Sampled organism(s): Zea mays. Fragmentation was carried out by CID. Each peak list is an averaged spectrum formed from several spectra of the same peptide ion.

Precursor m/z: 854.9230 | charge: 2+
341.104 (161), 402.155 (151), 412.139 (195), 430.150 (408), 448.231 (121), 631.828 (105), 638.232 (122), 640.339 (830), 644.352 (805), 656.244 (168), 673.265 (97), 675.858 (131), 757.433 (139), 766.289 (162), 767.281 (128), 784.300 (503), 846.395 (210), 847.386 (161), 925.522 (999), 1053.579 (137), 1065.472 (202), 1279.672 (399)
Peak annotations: 448.231 y4, 644.352 y6, 757.433 y7, 925.522 y9, 1053.579 y10, 1279.672 y12, 640.339 y12^2, 675.858 y13^2, 430.150 b5, 656.244 b7, 784.300 b8, 1065.472 b11, 631.828 y12-NH3^2, 341.104 b4-H2O, 412.139 b5-H2O, 638.232 b7-H2O, 766.289 b8-H2O, 402.155 a5, 846.395 prec-NH3^2, 767.281 b8-H2O M+1
Best hit: EN[Deamidated]GGAPEQPALPVAETK
Estimated probability: 0.90
Modified residues: deamidation on N2; Chemical formula: C73H117N19O28; Monoisotopic mass: 1707.8315 Da; Explained intensity: 96%